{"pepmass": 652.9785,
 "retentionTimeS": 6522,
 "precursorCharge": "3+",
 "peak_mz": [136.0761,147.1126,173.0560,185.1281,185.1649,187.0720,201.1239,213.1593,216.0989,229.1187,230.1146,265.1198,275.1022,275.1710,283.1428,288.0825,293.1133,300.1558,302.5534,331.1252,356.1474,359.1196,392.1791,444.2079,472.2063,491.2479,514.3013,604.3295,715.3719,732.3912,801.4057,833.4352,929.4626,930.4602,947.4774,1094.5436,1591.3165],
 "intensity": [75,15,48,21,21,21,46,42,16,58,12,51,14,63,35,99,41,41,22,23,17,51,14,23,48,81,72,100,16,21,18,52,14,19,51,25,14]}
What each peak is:
y1 147.1126
y3 275.1710
y5 491.2479
y6 604.3295
y7 732.3912
y8 833.4352
y9 947.4774
y10 1094.5436
b2 173.0560
b3 288.0825
b4 359.1196
b5 472.2063
y2-NH3 201.1239
y9-H2O 929.4626
y9-NH3 930.4602
a4 331.1252
a5 444.2079
internal AL 185.1281
internal LV-CO 185.1649
internal DA 187.0720
internal LV 213.1593
internal NT 216.0989
internal VE 229.1187
internal TQ 230.1146
internal EY-CO 265.1198
internal EY-H2O 275.1022
internal EY 293.1133
internal DAL 300.1558
internal VEY 392.1791
imm(Y) 136.0761
Candidates, best first:
1. GDDALVEYFNTQLTDGAK (confidence 0.99)
Theoretical neutral mass: 1955.9113 Da | Explained intensity: 86% | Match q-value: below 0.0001 | Protein match: ABC transporter substrate-binding protein (F6W70_15615, A0A4Y4B383) | Position in protein: 262-279

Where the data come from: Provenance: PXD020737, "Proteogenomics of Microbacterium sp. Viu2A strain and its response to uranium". Sample from Microbacterium sp. Sample conditions: strain: Viu2A. Proteins were digested with trypsin. Mass spectrometer: Q Exactive HF.